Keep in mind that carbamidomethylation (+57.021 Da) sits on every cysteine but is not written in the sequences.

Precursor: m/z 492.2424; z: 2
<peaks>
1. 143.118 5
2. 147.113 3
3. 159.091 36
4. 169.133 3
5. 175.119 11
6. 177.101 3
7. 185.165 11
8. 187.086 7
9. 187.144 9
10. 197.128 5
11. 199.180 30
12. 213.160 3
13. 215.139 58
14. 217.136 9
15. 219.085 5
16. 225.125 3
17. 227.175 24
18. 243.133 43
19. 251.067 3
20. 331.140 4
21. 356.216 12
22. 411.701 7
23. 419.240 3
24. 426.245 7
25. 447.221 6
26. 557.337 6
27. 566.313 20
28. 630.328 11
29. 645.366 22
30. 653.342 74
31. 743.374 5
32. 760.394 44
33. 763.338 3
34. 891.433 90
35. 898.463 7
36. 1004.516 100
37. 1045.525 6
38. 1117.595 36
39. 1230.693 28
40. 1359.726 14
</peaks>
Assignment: SGWSFMLR 98%
PTMs: none
Formula: C45H66N12O11S
Calculated monoisotopic mass: 982.4695 Da
Precursor mass error: +0.8 ppm
Explained intensity: 20%
Cleavages seen: 4 of 7
Precursor neutral mass: 982.470 Da
Residues whose order the peaks leave open: S1-W3, M6-L7
Peak labels:
<peaks>
1. 143.118 5 [n/a]
2. 147.113 3 [n/a]
3. 159.091 36 [imm W]
4. 169.133 3 [n/a]
5. 175.119 11 [y1]
6. 177.101 3 [n/a]
7. 185.165 11 [n/a]
8. 187.086 7 [n/a]
9. 187.144 9 [n/a]
10. 197.128 5 [n/a]
11. 199.180 30 [n/a]
12. 213.160 3 [n/a]
13. 215.139 58 [n/a]
14. 217.136 9 [n/a]
15. 219.085 5 [n/a]
16. 225.125 3 [n/a]
17. 227.175 24 [n/a]
18. 243.133 43 [n/a]
19. 251.067 3 [n/a]
20. 331.140 4 [b3]
21. 356.216 12 [n/a]
22. 411.701 7 [y6-NH3 2+]
23. 419.240 3 [y3]
24. 426.245 7 [n/a]
25. 447.221 6 [n/a]
26. 557.337 6 [n/a]
27. 566.313 20 [y4]
28. 630.328 11 [n/a]
29. 645.366 22 [n/a]
30. 653.342 74 [y5]
31. 743.374 5 [n/a]
32. 760.394 44 [n/a]
33. 763.338 3 [n/a]
34. 891.433 90 [n/a]
35. 898.463 7 [n/a]
36. 1004.516 100 [n/a]
37. 1045.525 6 [n/a]
38. 1117.595 36 [n/a]
39. 1230.693 28 [n/a]
40. 1359.726 14 [n/a]
</peaks>

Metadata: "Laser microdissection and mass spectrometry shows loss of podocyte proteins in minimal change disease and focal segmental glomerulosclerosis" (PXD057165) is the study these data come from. The origin of the sample is Homo sapiens. FFPE kidney sections on PEN slides, deparaffinized; glomeruli laser-microdissected; proteins extracted by heating at 98°C in Tris/zwittergent, reduced with TCEP, alkylated with iodoacetamide, digested with trypsin/LysC; label-free LC-MS/MS on Q Exactive. Experimental condition: material: kidney glomeruli (laser-microdissected, FFPE biopsy); clinical group: membranous nephropathy. The proteins were cleaved with trypsin. Which instrument? Q Exactive.